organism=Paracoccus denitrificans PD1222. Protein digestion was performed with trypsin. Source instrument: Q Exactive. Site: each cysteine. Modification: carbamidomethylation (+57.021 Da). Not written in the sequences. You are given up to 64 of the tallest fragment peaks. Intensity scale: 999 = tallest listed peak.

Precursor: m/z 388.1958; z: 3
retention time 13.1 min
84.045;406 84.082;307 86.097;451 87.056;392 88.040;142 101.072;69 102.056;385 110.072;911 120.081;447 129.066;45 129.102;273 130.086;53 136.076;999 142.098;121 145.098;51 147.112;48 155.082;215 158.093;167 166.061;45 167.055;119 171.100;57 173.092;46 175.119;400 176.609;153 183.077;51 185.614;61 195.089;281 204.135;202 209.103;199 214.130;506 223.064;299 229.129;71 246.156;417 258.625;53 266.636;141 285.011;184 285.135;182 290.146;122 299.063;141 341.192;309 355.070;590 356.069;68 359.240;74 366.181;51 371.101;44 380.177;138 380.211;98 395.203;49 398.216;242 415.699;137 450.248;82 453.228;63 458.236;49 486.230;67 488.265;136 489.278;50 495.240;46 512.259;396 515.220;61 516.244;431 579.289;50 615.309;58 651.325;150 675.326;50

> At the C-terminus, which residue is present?
The residue is lysine (K).

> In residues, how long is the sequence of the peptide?
Number of residues: 10.

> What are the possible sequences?
1. RGPSNYFHGK | 99%

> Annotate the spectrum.
y1	147.112
y2	204.135
y3	341.192
y3++	171.100
y4	488.265
y5	651.325
b2	214.130
b4	398.216
b5	512.259
b6	675.326
y1-H2O	129.102
y1-NH3	130.086
Imm-K-NH3	84.082
Imm-N	87.056
Imm-H	110.072
Imm-F	120.081
Imm-Y	136.076

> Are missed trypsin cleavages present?
Missed sites: 1, after R1.

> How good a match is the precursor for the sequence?
The expected m/z is 388.1966, making the error -2.0 ppm.

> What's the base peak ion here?
You are looking at Imm-Y at m/z 136.076, which corresponds to the immonium ion of tyrosine.

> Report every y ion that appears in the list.
y1, y2, y3, y4 and y5.